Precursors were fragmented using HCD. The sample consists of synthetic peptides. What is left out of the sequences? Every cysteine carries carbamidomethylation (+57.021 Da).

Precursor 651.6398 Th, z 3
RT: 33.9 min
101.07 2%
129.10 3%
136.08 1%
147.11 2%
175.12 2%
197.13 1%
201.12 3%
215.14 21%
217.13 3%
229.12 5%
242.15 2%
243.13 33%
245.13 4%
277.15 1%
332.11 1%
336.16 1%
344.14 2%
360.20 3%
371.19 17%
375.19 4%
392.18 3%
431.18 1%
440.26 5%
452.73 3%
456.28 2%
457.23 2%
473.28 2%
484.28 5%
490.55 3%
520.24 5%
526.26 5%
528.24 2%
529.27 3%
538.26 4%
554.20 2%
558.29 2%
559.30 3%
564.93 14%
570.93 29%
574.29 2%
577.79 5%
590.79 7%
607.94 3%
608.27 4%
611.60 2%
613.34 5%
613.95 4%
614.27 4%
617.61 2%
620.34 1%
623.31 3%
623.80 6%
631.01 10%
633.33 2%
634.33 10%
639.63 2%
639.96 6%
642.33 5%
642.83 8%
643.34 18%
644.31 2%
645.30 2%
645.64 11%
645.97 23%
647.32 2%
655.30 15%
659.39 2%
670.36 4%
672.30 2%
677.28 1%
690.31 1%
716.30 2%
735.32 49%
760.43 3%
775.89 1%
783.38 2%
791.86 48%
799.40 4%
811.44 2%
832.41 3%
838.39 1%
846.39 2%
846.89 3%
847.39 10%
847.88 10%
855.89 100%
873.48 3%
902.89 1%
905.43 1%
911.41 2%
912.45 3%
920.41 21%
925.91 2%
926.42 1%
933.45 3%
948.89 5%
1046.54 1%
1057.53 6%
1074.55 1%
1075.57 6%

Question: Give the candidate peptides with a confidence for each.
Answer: LEQLCEEFSEEERVR
Confidence: 99%

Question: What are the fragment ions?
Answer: 101.07 imm Q; 175.12 y1; 215.14 a2; 242.15 int(QL); 243.13 b2; 371.19 b3; 452.73 y7++; 456.28 a4; 484.28 b4; 526.26 y8++; 528.24 y12+++; 570.93 y13+++; 590.79 y9++; 613.95 y14+++; 644.31 b5; 645.64 p-H2O+++; 645.97 p-NH3+++; 655.30 y10++; 670.36 y5-H2O; 735.32 y11++; 791.86 y12++; 846.89 y13-H2O++; 855.89 y13++; 911.41 y14-H2O++; 920.41 y14++